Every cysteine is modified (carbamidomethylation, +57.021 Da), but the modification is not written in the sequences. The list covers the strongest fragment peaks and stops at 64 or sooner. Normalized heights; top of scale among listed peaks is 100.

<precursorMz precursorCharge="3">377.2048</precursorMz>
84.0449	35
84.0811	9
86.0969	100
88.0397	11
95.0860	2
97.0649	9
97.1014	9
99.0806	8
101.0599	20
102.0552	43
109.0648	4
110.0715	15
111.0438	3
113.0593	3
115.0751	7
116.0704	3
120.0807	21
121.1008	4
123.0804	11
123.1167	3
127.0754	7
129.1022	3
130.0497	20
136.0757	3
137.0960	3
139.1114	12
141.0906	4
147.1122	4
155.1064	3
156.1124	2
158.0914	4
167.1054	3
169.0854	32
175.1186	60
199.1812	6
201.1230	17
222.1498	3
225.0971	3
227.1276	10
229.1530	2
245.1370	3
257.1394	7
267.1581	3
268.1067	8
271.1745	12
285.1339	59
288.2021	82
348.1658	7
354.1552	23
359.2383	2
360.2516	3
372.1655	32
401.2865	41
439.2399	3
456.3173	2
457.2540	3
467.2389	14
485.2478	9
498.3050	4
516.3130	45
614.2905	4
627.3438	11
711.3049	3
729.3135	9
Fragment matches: 84.04 [imm. E-H2O], 86.10 [imm. L/I], 88.04 [imm. D], 102.06 [imm. E], 110.07 [imm. H], 120.08 [imm. F], 158.09 [y1-NH3], 175.12 [y1], 201.12 [SL internal], 225.10 [HS internal], 257.14 [a2], 271.17 [y2-NH3], 285.13 [b2], 288.20 [y2], 354.16 [b3-H2O], 372.17 [b3], 401.29 [y3], 457.25 [a4], 467.24 [b4-H2O], 485.25 [b4], 498.31 [y4-H2O], 516.31 [y4], 614.29 [b5], 627.34 [y5-H2O], 711.30 [b6-H2O], 729.31 [b6]
Call: FHSLEDLIR
ID confidence: almost certain, 99%
Modifications: none; Calculated mass: 1128.5928 Da; Precursor mass error: -0.2 ppm; Matched intensity: 73%; Bonds covered: 7 of 8; Residues the ladder does not order: F1-H2

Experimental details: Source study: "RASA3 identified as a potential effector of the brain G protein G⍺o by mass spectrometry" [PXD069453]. The sample originates from Mus musculus. Recorded for this sample: material: whole brain lysate immunoprecipitate; treatment: control IgG IP; extract: gel plug in-gel tryptic digest. The sample was digested using trypsin. The mass spectrometer used for acquisition was Q Exactive Plus.